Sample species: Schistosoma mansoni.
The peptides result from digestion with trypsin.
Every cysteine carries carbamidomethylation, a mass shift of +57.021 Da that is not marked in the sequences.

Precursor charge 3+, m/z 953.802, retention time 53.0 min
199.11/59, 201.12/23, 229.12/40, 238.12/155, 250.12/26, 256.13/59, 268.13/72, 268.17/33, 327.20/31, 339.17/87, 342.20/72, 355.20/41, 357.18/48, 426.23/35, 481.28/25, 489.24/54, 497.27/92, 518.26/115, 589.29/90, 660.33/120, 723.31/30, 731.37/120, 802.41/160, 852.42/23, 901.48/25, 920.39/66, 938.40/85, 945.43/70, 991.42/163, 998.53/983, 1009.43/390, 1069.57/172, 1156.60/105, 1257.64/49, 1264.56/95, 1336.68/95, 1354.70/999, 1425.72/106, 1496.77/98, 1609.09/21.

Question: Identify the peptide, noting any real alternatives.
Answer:
  DLLM(+15.99)SM(+15.99)GSAAPSAVAAPTSAPVAAAAGGGAEK (confident, 99%)

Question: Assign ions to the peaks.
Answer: 199.11 -> int. PT | 201.12 -> a2 | 229.12 -> b2 | 238.12 -> int. APS-H2O | 256.13 -> int. APS | 268.17 -> int. APV | 342.20 -> b3 | 355.20 -> int. PSAV | 357.18 -> int. APTS | 426.23 -> int. PSAVA | 481.28 -> int. PVAAAA | 489.24 -> b4 | 497.27 -> int. PSAVAA | 518.26 -> y6 | 589.29 -> y7 | 660.33 -> y8 | 723.31 -> b6 | 731.37 -> y9 | 802.41 -> y10 | 901.48 -> y11 | 920.39 -> b9-H2O | 938.40 -> b9 | 945.43 -> b10-CH4SO | 991.42 -> b10-H2O | 998.53 -> y12 | 1009.43 -> b10 | 1069.57 -> y13 | 1156.60 -> y14 | 1257.64 -> y15 | 1264.56 -> b13 | 1336.68 -> y16-H2O | 1354.70 -> y16 | 1425.72 -> y17 | 1496.77 -> y18

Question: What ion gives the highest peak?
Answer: m/z 1354.70 is due to y16, that is, the last 16 residues (PTSAPVAAAAGGGAEK), charge 1+.